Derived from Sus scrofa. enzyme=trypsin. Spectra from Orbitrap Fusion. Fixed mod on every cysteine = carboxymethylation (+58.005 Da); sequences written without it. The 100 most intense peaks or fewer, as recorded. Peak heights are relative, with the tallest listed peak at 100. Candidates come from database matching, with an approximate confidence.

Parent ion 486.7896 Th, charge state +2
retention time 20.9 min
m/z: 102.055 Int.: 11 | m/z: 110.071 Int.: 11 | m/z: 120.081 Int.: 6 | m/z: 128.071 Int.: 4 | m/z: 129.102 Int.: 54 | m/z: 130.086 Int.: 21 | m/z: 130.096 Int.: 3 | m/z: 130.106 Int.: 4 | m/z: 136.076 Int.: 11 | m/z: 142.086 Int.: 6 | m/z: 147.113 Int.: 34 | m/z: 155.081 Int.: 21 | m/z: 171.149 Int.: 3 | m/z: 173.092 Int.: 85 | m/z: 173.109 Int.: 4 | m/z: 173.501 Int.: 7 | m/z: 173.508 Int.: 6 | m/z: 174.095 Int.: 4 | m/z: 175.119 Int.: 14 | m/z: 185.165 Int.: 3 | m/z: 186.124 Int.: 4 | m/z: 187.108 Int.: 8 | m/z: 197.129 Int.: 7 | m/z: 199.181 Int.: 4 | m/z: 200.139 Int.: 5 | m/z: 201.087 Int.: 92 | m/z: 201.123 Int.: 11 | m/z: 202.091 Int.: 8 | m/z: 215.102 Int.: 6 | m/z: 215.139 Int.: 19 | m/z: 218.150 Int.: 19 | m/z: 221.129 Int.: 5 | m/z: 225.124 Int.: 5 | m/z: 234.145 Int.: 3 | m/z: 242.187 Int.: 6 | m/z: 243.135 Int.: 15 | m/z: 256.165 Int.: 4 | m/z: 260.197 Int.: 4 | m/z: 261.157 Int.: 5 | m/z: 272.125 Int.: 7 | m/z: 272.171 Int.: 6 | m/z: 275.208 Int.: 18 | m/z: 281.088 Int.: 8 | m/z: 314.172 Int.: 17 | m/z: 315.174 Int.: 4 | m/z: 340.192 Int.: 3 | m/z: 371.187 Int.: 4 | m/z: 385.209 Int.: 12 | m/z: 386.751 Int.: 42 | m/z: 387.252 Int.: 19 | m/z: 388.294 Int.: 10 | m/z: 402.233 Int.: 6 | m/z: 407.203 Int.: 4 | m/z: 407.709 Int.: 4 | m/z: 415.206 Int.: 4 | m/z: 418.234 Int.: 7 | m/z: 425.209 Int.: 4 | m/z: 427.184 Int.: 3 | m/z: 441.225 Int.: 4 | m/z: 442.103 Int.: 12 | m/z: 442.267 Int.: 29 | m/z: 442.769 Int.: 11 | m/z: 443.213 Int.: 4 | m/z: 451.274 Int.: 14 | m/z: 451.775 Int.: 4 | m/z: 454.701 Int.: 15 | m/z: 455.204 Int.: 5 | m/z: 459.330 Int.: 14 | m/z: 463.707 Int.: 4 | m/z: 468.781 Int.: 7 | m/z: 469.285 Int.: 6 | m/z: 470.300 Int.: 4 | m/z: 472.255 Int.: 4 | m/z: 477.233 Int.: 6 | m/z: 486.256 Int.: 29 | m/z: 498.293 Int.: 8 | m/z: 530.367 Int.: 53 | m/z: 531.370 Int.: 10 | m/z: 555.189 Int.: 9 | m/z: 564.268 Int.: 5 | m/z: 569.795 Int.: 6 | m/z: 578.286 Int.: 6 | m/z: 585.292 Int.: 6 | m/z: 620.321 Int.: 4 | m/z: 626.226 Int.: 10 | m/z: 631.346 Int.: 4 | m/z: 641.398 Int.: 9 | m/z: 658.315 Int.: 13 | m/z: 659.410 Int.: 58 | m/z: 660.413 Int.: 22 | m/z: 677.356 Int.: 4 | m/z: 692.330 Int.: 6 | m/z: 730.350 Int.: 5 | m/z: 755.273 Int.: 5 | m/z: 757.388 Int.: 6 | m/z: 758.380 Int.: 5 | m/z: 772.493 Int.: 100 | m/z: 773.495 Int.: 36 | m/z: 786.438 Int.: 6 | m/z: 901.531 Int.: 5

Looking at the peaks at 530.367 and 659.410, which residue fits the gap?
The observed gap, 129.043, agrees with the residue mass of glutamate (E), 129.043.

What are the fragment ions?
{"147.113": "y1", "275.208": "y2", "388.294": "y3", "459.330": "y4", "530.367": "y5", "659.410": "y6", "772.493": "y7", "386.751": "y7 2+", "901.531": "y8", "451.274": "y8 2+", "201.087": "b2", "314.172": "b3", "443.213": "b4", "585.292": "b6", "129.102": "y1-H2O", "130.086": "y1-NH3", "641.398": "y6-H2O", "442.267": "y8-H2O 2+", "173.092": "a2", "215.139": "int. EL-CO", "225.124": "int. EL-H2O", "242.187": "int. LK", "243.135": "int. EL", "256.165": "int. AAL", "272.125": "int. EAA", "385.209": "int. LEAA", "102.055": "Imm-E", "130.106": "y1-H2O iso1", "202.091": "b2 iso1", "315.174": "b3 iso1", "387.252": "y7 2+ iso1", "442.769": "y8-H2O 2+ iso1", "451.775": "y8 2+ iso1", "531.370": "y5 iso1", "660.413": "y6 iso1", "773.495": "y7 iso1"}

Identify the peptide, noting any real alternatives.
1) AELEAALKK (confidence 0.99)